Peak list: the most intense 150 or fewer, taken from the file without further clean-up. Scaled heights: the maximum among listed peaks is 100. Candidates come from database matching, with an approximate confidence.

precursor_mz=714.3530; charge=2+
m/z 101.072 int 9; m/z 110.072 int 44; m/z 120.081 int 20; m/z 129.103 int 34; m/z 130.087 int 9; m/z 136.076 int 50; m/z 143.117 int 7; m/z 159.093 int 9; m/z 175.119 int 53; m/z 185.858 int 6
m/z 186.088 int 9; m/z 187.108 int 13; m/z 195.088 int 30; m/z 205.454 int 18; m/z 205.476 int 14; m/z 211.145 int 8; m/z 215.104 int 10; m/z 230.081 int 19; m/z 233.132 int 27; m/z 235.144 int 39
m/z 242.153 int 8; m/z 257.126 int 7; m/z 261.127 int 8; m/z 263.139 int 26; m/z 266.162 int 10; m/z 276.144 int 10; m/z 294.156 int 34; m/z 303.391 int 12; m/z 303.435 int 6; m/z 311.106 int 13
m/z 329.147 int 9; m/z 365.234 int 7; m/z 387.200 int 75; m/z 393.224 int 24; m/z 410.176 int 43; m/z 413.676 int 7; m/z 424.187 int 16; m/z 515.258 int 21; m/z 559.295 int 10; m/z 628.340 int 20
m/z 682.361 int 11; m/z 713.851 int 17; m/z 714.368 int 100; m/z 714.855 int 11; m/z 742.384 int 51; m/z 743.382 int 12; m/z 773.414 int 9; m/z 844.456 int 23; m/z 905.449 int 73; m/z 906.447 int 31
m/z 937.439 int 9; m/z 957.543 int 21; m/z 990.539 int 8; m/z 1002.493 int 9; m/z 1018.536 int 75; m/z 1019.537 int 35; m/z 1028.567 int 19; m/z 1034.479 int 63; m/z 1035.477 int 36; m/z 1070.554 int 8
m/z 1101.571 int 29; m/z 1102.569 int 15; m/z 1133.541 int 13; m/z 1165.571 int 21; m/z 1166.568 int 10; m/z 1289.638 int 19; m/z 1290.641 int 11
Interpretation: VYM(+15.99)LYNLQPDR, 99%
Modifications: oxidation on M3 | Elemental formula: C64H98N16O19S | Precursor mass error: -0.0 ppm | Bond coverage: 8 of 10 | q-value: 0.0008 | Species: Homo sapiens | Precursor neutral mass: 1426.691 Da
Labelled peaks:
1018.536: y8
387.200: y3
905.449: y7
175.119: y1
742.384: y6
136.076: Imm-Y
410.176: b3
235.144: a2
1019.537: y8 iso1
906.447: y7 iso1
1101.571: y9-CH4SO
233.132: internal M(+15.99)L-CO
263.139: b2
515.258: y4
1165.571: y9
628.340: y5
1102.569: y9-CH4SO iso1
311.106: internal YM(+15.99)
743.382: y6 iso1
1166.568: y9 iso1
101.072: Imm-Q
261.127: internal M(+15.99)L
242.153: internal LQ

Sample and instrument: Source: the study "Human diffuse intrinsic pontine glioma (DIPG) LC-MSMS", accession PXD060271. The sample was sourced from Homo sapiens. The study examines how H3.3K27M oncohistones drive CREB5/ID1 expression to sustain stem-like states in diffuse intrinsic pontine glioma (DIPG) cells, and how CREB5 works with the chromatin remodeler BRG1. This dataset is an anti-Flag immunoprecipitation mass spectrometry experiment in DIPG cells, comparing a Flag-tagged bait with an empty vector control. Experimental condition: material: cells; extract: anti-Flag immunoprecipitation. The peptides come from proteins digested with trypsin. Instrument: Q Exactive HF (fragmentation by HCD).